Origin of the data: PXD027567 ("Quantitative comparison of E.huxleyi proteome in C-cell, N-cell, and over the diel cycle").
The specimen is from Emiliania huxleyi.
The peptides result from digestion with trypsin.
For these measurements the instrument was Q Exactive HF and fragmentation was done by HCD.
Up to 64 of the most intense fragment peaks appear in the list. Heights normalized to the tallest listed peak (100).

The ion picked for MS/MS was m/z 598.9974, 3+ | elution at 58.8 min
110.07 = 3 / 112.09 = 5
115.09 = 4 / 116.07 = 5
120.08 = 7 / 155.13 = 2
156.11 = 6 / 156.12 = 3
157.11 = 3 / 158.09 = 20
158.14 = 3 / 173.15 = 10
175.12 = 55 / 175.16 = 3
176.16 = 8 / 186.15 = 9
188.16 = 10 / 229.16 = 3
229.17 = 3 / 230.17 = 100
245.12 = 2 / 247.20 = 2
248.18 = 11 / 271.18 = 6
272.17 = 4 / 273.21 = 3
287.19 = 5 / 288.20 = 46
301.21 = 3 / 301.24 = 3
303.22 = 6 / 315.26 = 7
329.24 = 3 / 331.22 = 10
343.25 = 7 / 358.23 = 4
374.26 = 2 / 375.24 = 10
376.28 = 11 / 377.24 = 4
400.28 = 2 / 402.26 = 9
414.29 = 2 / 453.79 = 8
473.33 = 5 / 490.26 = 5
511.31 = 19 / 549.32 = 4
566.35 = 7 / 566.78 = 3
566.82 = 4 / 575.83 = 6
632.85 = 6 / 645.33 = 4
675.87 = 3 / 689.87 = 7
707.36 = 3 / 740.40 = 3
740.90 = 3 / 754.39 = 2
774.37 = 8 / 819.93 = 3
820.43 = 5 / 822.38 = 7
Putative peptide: (+229.16)-TAFK(+229.16)DENNELR
Confidence: very high
Modified residues: a TMT 6/10/11-plex tag on the N-terminus and a TMT 6/10/11-plex tag on K4
Formula: C72[13C]8H129N19[15N]2O25
Calculated monoisotopic mass: 1793.9678 Da
Error: +1.5 ppm
Intensity explained: 62%
Bonds covered: 10 of 10
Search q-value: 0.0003
Precursor neutral mass: 1793.970 Da
Order not shown by the fragments: none
Marked peaks: 175.12: y1; 288.20: y2; 645.33: y5; 774.37: y6; 331.22: b1; 402.26: b2; 549.32: b3; 453.79: b4^2; 511.31: b5^2; 575.83: b6^2; 632.85: b7^2; 689.87: b8^2; 754.39: b9^2; 157.11: y1-18; 158.09: y1-17; 271.18: y2-17; 566.82: b6-18^2; 303.22: a1; 374.26: a2; 112.09: imm(R-17); 120.08: imm(F); 230.17: cleaved tag